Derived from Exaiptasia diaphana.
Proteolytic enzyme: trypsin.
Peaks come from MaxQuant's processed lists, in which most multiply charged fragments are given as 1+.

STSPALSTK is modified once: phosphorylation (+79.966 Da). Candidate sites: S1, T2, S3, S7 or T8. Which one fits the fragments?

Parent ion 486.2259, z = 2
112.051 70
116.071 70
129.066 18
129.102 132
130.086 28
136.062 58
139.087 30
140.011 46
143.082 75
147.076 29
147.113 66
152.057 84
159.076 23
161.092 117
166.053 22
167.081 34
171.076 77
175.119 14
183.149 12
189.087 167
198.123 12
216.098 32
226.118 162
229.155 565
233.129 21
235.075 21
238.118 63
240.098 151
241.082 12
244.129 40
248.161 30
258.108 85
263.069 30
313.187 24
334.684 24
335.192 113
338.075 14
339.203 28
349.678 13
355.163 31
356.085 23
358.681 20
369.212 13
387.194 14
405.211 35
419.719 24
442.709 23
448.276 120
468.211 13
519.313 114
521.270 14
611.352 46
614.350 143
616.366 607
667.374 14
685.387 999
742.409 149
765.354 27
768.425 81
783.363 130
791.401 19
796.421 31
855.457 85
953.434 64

Site assignment: S3 (STS[Phospho]PALSTK). On the basis of b_2 at 189.087 and y_7 at 783.363, the site that fits is S3, not T2. Ion(s) b_2 at 189.087, y_8++ at 442.709 and y_7 at 783.363: match for S3, no match for S1. The modification must be on S3, not on S7, to fit y_4 at 448.276, y_5 at 519.313 and y_6 at 616.366.

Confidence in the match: secure, 99%
Fragment assignments:
* 129.102 = y_1-H2O
* 130.086 = y_1-NH3
* 147.113 = y_1
* 161.092 = a_2
* 171.076 = b_2-H2O
* 189.087 = b_2
* 248.161 = y_2
* 258.108 = b_3-H3PO4
* 335.192 = y_3
* 338.075 = b_3-H2O
* 355.163 = b_4-H3PO4
* 356.085 = b_3
* 369.212 = internal PALS
* 442.709 = y_8++
* 448.276 = y_4
* 519.313 = y_5
* 616.366 = y_6
* 685.387 = y_7-H3PO4
* 765.354 = y_7-H2O
* 783.363 = y_7